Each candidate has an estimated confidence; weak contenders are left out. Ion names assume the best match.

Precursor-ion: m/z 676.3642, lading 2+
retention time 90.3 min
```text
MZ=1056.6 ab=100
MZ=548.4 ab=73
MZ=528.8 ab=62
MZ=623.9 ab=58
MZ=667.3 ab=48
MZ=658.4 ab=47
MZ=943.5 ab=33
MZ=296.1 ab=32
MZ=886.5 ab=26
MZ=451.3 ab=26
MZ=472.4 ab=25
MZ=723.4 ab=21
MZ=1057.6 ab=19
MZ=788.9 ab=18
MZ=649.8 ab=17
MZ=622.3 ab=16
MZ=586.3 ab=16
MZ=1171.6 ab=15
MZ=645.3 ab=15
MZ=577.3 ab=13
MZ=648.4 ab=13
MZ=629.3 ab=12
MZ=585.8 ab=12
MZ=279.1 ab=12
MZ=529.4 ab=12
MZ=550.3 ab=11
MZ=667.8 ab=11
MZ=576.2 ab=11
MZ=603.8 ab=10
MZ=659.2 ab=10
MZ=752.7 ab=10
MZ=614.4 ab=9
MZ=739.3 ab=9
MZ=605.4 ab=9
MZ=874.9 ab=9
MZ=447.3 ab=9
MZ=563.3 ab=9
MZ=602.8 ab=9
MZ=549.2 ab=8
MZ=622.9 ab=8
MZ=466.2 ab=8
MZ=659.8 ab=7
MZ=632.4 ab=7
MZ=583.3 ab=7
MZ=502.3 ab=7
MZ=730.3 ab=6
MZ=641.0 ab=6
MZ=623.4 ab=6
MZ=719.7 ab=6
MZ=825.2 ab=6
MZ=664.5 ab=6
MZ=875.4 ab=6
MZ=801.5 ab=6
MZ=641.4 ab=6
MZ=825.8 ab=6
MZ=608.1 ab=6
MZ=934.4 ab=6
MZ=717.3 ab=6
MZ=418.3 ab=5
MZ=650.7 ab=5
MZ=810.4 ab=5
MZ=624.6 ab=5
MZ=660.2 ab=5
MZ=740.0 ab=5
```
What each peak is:
296.1  y2
466.2  y4
629.3  y5
730.3  y6
934.4  y8
418.3  b1
622.3  b3
723.4  b4
886.5  b5
943.5  b6
1056.6  b7
279.1  y2-NH3
447.3  a2
667.3  prec-H2O 2+
1057.6  b7 isotope
Top hit: (tmtpro)-IGFTYGINY
Match probability: 99%
Elemental formula: C59[13C]7H95N11[15N]2O17; Theoretical neutral mass: 1350.7144 Da; Error: -0.4 ppm; Intensity explained: 34%; Bond coverage: 6 of 8; Cleavage: one end was not made by the enzyme; Order not fixed by the main ion series: G2-F3, N8-Y9

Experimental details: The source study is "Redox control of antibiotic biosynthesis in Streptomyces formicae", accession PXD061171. The sample was taken from Streptomyces formicae. The protease used was trypsin. Fragment spectra were generated by CID and measured on Orbitrap Eclipse. Fragment tolerance: 0.5 m/z.